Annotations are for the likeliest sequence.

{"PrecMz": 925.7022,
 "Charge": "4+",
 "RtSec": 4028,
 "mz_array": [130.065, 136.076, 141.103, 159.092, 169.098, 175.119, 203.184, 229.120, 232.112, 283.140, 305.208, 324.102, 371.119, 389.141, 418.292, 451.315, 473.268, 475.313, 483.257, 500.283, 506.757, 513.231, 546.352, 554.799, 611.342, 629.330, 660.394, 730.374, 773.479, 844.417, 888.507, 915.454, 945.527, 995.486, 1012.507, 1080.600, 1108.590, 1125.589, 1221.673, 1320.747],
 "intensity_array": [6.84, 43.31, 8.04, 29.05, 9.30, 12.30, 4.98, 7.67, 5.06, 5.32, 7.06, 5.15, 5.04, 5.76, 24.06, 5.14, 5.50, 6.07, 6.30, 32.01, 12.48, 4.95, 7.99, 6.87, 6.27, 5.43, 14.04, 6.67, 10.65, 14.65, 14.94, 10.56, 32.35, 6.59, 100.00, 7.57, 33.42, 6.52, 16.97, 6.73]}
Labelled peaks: 175.119 -> y1, 500.283 -> y4, 629.330 -> y5, 730.374 -> y6, 844.417 -> y7, 915.454 -> y8, 1012.507 -> y9, 506.757 -> y9++, 1125.589 -> y10, 418.292 -> b1, 475.313 -> b2, 546.352 -> b3, 660.394 -> b5, 773.479 -> b6, 888.507 -> b7, 945.527 -> b8, 1108.590 -> b9, 1221.673 -> b10, 1320.747 -> b11, 483.257 -> y4-NH3, 995.486 -> y9-NH3, 1080.600 -> a9, 141.103 -> int. PA-CO, 169.098 -> int. PA, 229.120 -> int. ID, 283.140 -> int. PAN, 324.102 -> int. YC(cam), 513.231 -> int. PANTE, 136.076 -> imm(Y), 159.092 -> imm(W)
Assignment: (itraq8)-IGAGGIDGYLVEYC(cam)VEGSDEWIPANTEPVER (confidence 0.99)
Explained intensity: 90% | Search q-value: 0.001 | Order not shown by the fragments: E12-W21, P28-E30

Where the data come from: Derived from Sus scrofa domesticus. Digestion enzyme: trypsin. Instrument = Orbitrap Fusion; fragmentation = HCD.